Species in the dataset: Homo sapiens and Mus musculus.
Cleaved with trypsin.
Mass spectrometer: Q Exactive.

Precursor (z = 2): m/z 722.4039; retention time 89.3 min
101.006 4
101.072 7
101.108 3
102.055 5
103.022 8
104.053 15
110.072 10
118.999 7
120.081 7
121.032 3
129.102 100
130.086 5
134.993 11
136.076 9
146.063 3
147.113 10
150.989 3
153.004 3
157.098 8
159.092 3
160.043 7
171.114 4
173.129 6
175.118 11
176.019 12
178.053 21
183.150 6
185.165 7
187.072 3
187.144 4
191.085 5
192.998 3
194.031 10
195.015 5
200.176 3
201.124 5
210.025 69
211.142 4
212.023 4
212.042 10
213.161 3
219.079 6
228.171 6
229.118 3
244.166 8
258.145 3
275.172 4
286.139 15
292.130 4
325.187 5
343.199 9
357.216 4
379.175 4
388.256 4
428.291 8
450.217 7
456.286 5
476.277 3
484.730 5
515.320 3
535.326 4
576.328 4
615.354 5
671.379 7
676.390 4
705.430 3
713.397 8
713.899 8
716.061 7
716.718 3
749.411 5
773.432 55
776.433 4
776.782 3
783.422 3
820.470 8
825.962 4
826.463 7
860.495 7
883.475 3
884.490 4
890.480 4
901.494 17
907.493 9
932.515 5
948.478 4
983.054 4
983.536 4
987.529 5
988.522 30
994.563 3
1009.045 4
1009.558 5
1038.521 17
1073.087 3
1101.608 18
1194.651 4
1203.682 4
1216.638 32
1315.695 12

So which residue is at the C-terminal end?
R, that is, arginine.

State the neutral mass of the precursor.
1442.793 Da, the result of (m/z minus 1.00728) times 2.

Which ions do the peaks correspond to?
101.072 (immonium Q) | 101.108 (a1) | 175.118 (y1) | 200.176 (a2) | 211.142 (b2-NH3) | 228.171 (b2) | 325.187 (b3-H2O) | 343.199 (b3) | 379.175 (y3) | 428.291 (a4) | 450.217 (y4) | 456.286 (b4) | 671.379 (b6) | 676.390 (y6) | 713.397 (parent-H2O^2) | 713.899 (parent-NH3^2) | 773.432 (y7) | 883.475 (y8-H2O) | 901.494 (y8) | 988.522 (y9) | 1101.608 (y10) | 1216.638 (y11) | 1315.695 (y12)

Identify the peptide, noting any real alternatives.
{"KVDLSQPLIATCR": "almost certain, 99%"}

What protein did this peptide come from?
Thiosulfate sulfurtransferase (TST, Q16762, Homo sapiens), residues 237 to 249 (other genes whose proteins hold it: 1).

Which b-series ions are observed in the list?
b2, b3, b4 and b6.

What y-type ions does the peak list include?
y1, y3, y4, y6, y7, y8, y9, y10, y11 and y12.

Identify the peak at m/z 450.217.
The peak at m/z 450.217 comes from y4, that is, the last 4 residues (ATCR), charge 1+.